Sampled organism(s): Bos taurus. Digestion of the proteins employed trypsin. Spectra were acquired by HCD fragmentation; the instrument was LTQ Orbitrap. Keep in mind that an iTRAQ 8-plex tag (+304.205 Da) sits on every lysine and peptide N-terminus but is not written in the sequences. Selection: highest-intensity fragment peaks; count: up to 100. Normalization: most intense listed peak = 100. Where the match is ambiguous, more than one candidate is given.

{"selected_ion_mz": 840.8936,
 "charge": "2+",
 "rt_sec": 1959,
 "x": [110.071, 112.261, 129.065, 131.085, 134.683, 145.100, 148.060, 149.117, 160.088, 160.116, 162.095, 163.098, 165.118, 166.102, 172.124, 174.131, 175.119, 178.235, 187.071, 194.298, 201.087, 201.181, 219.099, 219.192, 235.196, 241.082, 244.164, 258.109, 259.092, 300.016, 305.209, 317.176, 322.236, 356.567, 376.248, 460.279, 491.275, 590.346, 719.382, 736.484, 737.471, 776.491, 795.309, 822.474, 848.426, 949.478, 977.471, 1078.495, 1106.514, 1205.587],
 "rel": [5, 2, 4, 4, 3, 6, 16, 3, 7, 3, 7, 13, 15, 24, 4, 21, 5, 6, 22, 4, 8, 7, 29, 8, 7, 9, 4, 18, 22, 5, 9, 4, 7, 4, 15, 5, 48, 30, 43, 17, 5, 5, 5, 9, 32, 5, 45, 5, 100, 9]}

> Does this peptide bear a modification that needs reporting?
No reportable modification.

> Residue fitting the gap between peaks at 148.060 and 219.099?
The difference is 71.039, which corresponds to alanine (A), residue mass 71.037.

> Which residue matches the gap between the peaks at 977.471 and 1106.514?
The gap is 129.043, which matches glutamate (E), residue mass 129.043.

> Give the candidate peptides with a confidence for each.
ADVEEEEIGGEAE (99%)

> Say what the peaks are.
[(1106.514, "b7"), (491.275, "b2"), (977.471, "b6"), (719.382, "b4"), (848.426, "b5"), (590.346, "b3"), (219.099, "y2"), (259.092, "int. EE"), (187.071, "int. GE"), (258.109, "int. GEA"), (148.060, "y1"), (376.248, "b1"), (241.082, "int. EE-H2O"), (201.087, "y2-H2O"), (949.478, "a6")]